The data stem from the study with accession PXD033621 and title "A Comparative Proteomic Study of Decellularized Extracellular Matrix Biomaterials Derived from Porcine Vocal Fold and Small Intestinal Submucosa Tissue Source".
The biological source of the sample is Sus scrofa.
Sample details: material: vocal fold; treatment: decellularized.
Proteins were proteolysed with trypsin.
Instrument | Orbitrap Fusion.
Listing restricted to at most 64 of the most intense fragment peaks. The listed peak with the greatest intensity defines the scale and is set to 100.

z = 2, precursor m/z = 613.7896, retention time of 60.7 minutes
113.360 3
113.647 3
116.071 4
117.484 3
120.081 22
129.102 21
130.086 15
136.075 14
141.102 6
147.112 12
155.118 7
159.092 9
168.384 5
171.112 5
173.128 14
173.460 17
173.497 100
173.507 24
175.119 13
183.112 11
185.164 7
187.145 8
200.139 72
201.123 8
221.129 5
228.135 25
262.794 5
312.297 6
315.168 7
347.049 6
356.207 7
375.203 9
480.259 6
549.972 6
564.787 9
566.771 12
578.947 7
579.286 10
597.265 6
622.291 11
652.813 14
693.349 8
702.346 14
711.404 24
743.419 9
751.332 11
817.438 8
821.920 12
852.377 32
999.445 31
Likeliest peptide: NLFTEAGC(cm)SVK
Conf.: almost certain, 99%
Competing matches: none close
Modifications: carboxymethylation on C8; Chemical formula: C52H83N13O19S; Calculated mass: 1225.5649 Da; Error: -0.2 ppm; Bond coverage: 5 of 10; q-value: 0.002
Peak assignments: immonium F 120.081, y1-H2O 129.102, y1-NH3 130.086, y1 147.112, a2 200.139, b2 228.135, b3 375.203, y6 622.291, y7 751.332, y8 852.377, y9 999.445